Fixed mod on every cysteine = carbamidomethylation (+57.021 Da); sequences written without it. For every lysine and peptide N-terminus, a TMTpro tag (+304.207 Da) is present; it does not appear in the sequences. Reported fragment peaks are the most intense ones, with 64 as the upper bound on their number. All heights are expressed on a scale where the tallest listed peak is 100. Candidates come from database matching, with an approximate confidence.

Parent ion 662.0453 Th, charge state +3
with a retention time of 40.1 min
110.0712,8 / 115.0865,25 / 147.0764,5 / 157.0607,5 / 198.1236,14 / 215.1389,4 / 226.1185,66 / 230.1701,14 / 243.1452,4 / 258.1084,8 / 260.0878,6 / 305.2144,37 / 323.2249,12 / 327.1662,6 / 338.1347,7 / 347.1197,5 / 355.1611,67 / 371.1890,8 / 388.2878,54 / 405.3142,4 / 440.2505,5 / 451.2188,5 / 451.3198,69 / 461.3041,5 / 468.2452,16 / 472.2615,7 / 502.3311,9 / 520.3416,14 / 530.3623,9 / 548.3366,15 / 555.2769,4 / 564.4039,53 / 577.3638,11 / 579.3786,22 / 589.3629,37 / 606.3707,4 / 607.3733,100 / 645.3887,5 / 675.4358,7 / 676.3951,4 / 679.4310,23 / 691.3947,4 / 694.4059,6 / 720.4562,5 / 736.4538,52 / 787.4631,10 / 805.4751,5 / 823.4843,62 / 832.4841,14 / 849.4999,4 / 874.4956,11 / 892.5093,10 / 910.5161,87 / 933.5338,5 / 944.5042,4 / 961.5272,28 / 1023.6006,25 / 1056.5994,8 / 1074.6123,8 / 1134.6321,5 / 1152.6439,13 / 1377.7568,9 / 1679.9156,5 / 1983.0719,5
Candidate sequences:
  VNDTVQISLDSGK, strong
Modified residues: only the fixed ones
Calculated monoisotopic mass: 1983.1134 Da
Backbone bonds with an ion: 5 of 12
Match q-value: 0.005
Protein match: Small ribosomal subunit protein eS4 (Rps4x-ps13, D3ZX01)
Protein positions: 199-211
Measured neutral mass: 1983.114 Da
Ion assignments: 910.5161 -> y6+, 451.3198 -> y1+, 823.4843 -> y5+, 305.2144 -> cleaved tag, 961.5272 -> b6+, 1023.6006 -> y7+, 577.3638 -> y3-H2O+, 892.5093 -> y6-H2O+, 1074.6123 -> b7+, 1056.5994 -> b7-H2O+, 260.0878 -> int. DSG, 933.5338 -> a6+, 1134.6321 -> y8-NH3+, 805.4751 -> y5-H2O+, 944.5042 -> b6-NH3+, 676.3951 -> y10++

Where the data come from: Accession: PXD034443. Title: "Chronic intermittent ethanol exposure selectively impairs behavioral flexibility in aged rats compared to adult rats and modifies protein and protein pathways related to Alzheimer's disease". The material is from Rattus norvegicus. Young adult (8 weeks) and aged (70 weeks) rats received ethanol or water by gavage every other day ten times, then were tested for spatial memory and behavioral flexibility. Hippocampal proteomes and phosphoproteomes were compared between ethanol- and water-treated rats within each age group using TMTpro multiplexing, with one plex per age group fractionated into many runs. The proteins were cleaved with trypsin. Acquisition instrument: Q Exactive HF.